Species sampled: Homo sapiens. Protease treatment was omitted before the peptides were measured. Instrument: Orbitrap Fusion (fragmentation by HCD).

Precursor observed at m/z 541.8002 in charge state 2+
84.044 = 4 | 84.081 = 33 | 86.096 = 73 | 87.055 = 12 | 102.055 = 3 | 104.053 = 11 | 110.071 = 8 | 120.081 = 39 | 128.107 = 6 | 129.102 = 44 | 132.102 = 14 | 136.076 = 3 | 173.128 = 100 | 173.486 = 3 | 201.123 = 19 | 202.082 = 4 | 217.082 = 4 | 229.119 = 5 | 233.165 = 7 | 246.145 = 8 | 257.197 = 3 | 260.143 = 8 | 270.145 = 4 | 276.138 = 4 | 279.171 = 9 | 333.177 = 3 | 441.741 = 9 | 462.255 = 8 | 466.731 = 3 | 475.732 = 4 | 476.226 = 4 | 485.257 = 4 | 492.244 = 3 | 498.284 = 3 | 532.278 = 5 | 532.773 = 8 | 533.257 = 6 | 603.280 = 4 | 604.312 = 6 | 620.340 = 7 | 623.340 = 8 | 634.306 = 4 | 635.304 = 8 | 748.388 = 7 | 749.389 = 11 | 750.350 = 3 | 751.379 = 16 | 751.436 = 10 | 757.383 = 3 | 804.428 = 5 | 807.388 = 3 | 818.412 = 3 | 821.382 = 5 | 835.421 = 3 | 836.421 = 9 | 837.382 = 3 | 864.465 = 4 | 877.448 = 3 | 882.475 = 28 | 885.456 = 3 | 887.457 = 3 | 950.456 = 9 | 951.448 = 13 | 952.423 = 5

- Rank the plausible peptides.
  SIMKKSEFL (99%)

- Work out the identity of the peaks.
  173.128 -> a(2)+; 86.096 -> imm L/I; 120.081 -> imm F; 84.081 -> imm K-NH3; 882.475 -> y(7)+; 201.123 -> b(2)+; 132.102 -> y(1)+; 104.053 -> imm M; 751.436 -> y(6)+; 441.741 -> y(7)++; 279.171 -> y(2)+; 260.143 -> int MK; 623.340 -> y(5)+; 804.428 -> b(7)+; 864.465 -> y(7)-H2O+; 84.044 -> imm E-H2O; 217.082 -> int SE; 257.197 -> int KK; 498.284 -> y(8)++; 492.244 -> int KSEF; 102.055 -> imm E

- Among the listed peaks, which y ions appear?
  y1, y2, y5, y6, y7 and y8.

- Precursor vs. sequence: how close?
  Theoretical m/z = 541.7994, thus error = +1.6 ppm.

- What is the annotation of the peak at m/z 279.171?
  The peak at m/z 279.171 belongs to y(2)+, i.e. the last 2 residues (FL), charge 1+.

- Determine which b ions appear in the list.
  b2 and b7.